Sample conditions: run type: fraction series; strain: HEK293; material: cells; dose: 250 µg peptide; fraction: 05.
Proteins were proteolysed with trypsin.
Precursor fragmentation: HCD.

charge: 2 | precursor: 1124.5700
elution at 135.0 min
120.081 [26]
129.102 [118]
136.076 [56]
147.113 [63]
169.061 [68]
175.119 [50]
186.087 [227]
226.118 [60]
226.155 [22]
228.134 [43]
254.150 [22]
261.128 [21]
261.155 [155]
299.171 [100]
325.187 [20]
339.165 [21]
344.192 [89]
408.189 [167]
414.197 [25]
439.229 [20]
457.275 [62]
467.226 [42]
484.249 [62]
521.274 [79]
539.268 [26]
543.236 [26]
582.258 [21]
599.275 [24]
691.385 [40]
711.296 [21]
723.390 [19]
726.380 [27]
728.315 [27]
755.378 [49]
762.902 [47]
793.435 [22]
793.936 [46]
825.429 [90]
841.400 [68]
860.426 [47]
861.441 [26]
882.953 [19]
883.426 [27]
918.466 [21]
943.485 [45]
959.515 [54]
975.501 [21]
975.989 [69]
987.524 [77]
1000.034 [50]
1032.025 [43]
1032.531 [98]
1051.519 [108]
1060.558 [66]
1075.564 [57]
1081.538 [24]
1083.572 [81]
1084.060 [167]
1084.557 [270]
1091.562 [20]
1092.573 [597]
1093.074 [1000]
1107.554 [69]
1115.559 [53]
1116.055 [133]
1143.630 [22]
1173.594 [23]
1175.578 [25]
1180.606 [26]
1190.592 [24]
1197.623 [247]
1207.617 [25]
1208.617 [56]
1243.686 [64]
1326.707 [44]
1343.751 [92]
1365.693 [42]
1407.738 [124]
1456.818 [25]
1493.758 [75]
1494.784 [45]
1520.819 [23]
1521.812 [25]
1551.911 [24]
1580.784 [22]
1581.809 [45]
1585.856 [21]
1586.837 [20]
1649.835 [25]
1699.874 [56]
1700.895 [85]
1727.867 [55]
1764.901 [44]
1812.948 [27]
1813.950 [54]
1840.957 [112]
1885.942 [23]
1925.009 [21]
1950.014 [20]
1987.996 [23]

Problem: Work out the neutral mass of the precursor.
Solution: The calculation (m/z − 1.00728) × 2 returns 2247.125 Da.

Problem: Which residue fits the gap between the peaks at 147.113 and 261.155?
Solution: It works out to 114.042, which fits asparagine (N) (residue mass 114.043).

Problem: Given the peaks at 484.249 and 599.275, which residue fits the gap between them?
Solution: The match is aspartate (D): gap 115.026, residue mass 115.027.

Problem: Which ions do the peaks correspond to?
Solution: y1 +K (147.113), y2 +N (261.155), y3 +M[Oxidation] (408.189), y4 +L (521.274), y6 +SF (755.378), y7 +Q (883.426), y9 +PA (1051.519), y10 +R (1207.617), y12 +SL (1407.738), y13 +I (1520.819), y14 2+ +E (825.429), y15 +D (1764.901), y15 2+ (882.953), y16 2+ +A (918.466), y17 2+ +N (975.501), y18 2+ +L (1032.025), b2 +GQ (186.087), b3 +L (299.171), b5 +NA (484.249), b6 +D (599.275), b7 +E (728.315), b8 +I (841.400), b11 +SLR (1197.623), b13 +PA (1365.693), b14 +Q (1493.758), b15 +S (1580.784), b16 +F (1727.867), b17 +L (1840.957), b18 +M[Oxidation] (1987.996), y1-H2O (129.102), y3-CH4SO (344.192), y4-CH4SO (457.275), y9-CH4SO (987.524), y10-CH4SO (1143.630), y10-NH3 (1190.592), y13-CH4SO (1456.818), y14-CH4SO (1585.856), y14-CH4SO 2+ (793.435), y15-CH4SO (1700.895), y17-CH4SO 2+ (943.485), y18-CH4SO 2+ (1000.034), b2-NH3 (169.061), b5-NH3 (467.226), b6-NH3 (582.258), b7-NH3 (711.296), b11-NH3 (1180.606), a16 (1699.874), a17 (1812.948), precursor-CH4SO 2+ (1092.573), precursor-H2O 2+ (1115.559), precursor-NH3 2+ (1116.055), int LNAD (414.197), imm. F (120.081), y18 2+ 13C (1032.531), precursor-CH4SO 2+ 13C (1093.074), y13 13C (1521.812), a17 13C (1813.950)

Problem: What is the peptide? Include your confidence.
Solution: GQLNADEISLRPAQSFLM[Oxidation]NK
Conf.: firm

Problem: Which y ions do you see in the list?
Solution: y1, y2, y3, y4, y6, y7, y9, y10, y12, y13, y14, y15, y16, y17 and y18.

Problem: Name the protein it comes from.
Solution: Eukaryotic translation initiation factor 4 gamma 2 (EIF4G2, P78344), residues 465 to 484.

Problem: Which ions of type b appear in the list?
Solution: b2, b3, b5, b6, b7, b8, b11, b13, b14, b15, b16, b17 and b18.